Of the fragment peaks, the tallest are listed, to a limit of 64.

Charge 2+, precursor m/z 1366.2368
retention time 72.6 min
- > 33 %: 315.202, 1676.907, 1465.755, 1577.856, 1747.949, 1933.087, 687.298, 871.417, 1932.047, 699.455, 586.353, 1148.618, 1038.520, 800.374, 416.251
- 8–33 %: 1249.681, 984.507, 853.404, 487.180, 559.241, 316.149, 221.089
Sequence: SLDDQQIALAVINTTYASQIGLTPAK (99%)
Molecular formula: C120H199N31O41; Bonds covered: 13 of 25
Peak assignments: y3+ = 315.202, b3+ = 316.149, y4+ = 416.251, int(DDQQ) = 487.180, b5+ = 559.241, y6+ = 586.353, b6+ = 687.298, b7+ = 800.374, b8-H2O+ = 853.404, b8+ = 871.417, b9+ = 984.507, b10-NH3+ = 1038.520, y11+ = 1148.618, y12+ = 1249.681, b14-NH3+ = 1465.755, y15+ = 1577.856, y16+ = 1676.907, y17+ = 1747.949, y19+ = 1932.047

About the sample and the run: Digestion protease: trypsin. The spectra come from Q Exactive HF, and fragmentation was by HCD.